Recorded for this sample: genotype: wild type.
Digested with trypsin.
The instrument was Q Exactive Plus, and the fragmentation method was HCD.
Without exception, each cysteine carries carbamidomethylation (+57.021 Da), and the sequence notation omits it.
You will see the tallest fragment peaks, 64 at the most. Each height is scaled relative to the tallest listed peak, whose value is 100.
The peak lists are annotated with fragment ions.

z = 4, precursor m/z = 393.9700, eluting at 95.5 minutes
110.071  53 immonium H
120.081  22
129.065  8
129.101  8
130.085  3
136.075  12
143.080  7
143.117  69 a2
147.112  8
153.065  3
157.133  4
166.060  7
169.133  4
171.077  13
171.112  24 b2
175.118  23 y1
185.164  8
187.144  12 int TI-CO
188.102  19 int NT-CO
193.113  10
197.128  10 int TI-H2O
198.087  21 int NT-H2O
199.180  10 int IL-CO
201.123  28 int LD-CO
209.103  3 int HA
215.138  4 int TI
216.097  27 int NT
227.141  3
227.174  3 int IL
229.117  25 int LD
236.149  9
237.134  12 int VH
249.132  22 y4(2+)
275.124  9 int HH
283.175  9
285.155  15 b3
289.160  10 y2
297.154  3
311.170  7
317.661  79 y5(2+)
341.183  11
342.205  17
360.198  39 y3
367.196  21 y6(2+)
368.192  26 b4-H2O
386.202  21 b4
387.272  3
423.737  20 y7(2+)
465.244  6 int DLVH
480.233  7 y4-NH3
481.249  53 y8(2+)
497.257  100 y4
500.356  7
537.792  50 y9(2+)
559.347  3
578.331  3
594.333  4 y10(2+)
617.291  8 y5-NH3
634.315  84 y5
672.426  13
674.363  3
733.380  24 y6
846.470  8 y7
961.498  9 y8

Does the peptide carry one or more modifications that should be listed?
No, there is none to report.

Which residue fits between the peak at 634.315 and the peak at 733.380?
Taking the difference yields 99.065, in agreement with valine (V), residue mass 99.068.

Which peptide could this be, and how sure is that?
AVNTILDLVHHANR, 99%

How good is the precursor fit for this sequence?
Theoretical m/z = 393.9706, thus error = -1.5 ppm.